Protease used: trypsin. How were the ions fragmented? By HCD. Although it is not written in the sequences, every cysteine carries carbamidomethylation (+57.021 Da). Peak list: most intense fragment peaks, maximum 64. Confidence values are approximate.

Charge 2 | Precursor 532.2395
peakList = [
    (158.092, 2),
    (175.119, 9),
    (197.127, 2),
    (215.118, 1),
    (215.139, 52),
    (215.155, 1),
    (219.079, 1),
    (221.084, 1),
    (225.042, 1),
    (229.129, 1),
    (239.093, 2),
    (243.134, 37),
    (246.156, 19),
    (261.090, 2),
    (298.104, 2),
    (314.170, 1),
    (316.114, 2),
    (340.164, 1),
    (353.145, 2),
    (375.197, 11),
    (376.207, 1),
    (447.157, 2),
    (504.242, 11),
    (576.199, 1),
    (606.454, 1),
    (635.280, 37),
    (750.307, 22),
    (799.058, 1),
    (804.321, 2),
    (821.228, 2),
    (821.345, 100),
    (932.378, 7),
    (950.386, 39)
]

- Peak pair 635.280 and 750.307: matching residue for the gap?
  Observed 115.027, residue mass 115.027, matched to aspartate (D).

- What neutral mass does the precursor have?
  The calculation (m/z − 1.00728) × 2 returns 1062.464 Da.

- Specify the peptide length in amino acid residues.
  9 residues.

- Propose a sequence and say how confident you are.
  1. IEADMEEAR	99%

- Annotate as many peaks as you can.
  821.345,y7
215.139,a2
950.386,y8
243.134,b2
635.280,y5
750.307,y6
246.156,y2
375.197,y3
504.242,y4
175.119,y1
932.378,y8-H2O
804.321,y7-NH3
298.104,internal EAD-H2O
316.114,internal EAD
158.092,y1-NH3
261.090,internal ME
447.157,internal EADM
314.170,b3
229.129,y2-NH3